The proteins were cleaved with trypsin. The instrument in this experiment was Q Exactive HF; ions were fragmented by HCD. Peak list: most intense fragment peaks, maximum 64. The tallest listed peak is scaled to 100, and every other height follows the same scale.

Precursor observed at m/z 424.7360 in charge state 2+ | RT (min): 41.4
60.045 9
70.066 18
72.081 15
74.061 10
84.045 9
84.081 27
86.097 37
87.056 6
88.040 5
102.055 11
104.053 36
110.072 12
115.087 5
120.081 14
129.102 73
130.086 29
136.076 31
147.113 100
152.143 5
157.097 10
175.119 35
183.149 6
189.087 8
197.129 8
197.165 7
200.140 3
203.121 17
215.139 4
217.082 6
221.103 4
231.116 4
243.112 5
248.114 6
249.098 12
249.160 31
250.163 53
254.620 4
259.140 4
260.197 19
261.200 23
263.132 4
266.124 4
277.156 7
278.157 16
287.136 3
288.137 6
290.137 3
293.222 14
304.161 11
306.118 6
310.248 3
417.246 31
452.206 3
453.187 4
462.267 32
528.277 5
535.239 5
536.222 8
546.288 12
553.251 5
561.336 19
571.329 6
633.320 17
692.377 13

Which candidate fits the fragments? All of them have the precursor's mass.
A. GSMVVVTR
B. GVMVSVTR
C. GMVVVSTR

(B)
A count of matched b and y ions gives 1 for A, 6 for B and 4 for C.

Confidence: strong, 95%
Fragment matches: 175.119 = y1; 462.267 = y4; 561.336 = y5; 692.377 = y6; 157.097 = b2; 288.137 = b3; 259.140 = y2-NH3; 129.102 = a2; 60.045 = Imm-S; 72.081 = Imm-V; 74.061 = Imm-T; 104.053 = Imm-M